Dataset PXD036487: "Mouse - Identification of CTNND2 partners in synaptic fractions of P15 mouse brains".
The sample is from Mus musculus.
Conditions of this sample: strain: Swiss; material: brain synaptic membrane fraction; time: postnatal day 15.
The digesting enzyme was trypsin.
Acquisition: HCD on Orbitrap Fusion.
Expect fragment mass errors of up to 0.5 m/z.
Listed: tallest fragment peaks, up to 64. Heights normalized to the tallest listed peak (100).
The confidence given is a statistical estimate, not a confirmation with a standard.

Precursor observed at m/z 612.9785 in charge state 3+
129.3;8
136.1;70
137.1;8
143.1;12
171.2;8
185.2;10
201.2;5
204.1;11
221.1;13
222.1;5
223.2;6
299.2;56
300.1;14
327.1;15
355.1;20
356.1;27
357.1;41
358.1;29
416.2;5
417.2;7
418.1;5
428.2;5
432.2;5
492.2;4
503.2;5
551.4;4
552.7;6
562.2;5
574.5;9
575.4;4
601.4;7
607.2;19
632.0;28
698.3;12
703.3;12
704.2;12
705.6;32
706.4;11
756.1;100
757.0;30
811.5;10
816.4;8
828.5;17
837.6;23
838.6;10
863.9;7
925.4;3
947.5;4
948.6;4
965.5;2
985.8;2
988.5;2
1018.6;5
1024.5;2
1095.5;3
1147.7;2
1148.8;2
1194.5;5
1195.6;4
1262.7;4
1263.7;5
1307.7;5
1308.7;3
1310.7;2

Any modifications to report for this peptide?
No, none.

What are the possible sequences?
YYTFDEAFVREVLGK
How sure: 0.99

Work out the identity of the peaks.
[(756.1, "y13²⁺"), (136.1, "immonium Y"), (299.2, "a2 or y3-H2O"), (705.6, "y12²⁺"), (632.0, "y11²⁺"), (837.6, "y14²⁺"), (607.2, "prec-H2O³⁺"), (828.5, "y14-H2O²⁺"), (327.1, "b2"), (204.1, "y2"), (574.5, "y10²⁺"), (416.2, "y4"), (428.2, "b3"), (1018.6, "y9"), (947.5, "y8"), (1262.7, "y11"), (1147.7, "y10")]

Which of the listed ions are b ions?
b2 and b3.